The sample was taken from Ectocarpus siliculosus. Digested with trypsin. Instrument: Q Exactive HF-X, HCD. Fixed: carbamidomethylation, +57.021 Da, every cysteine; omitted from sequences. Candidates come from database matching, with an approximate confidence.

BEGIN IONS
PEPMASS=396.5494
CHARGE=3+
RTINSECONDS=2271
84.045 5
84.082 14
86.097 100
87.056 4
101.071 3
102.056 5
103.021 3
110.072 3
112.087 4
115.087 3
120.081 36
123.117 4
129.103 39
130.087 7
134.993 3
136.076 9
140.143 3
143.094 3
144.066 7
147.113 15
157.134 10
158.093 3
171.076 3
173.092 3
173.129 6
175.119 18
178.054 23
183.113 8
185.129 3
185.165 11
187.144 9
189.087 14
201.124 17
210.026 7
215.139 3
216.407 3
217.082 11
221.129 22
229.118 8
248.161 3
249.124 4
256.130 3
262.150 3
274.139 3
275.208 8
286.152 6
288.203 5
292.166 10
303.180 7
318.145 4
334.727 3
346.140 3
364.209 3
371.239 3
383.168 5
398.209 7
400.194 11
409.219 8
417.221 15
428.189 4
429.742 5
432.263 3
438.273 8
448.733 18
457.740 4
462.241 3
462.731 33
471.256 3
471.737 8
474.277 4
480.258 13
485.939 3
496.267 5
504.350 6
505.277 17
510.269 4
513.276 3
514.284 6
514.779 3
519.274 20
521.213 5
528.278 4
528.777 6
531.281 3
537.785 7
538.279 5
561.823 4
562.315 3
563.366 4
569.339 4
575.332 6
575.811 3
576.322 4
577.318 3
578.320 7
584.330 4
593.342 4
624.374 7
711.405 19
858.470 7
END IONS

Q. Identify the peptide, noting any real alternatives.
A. LDTFSSVYKK
Reliability: 99%
Alternatives: none found

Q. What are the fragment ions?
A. 147.113 = y(1)+; 275.208 = y(2)+; 438.273 = y(3)+; 624.374 = y(5)+; 711.405 = y(6)+; 858.470 = y(7)+; 429.742 = y(7)++; 480.258 = y(8)++; 537.785 = y(9)++; 229.118 = b(2)+; 129.103 = y(1)-H2O+; 130.087 = y(1)-NH3+; 471.256 = y(8)-H2O++; 528.777 = y(9)-H2O++; 201.124 = a(2)+; 256.130 = int. SSV-H2O; 274.139 = int. SSV; 84.082 = Imm-K-NH3; 86.097 = Imm-L/I; 120.081 = Imm-F; 136.076 = Imm-Y

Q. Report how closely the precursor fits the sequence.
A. m/z calculated: 396.5484. Resulting error: +2.5 ppm.

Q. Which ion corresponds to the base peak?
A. m/z 86.097 corresponds to Imm-L/I, i.e. the immonium ion of leucine or isoleucine.

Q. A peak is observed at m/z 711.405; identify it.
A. That peak, m/z 711.405, is y(6)+: the last 6 residues (SSVYKK), charge 1+.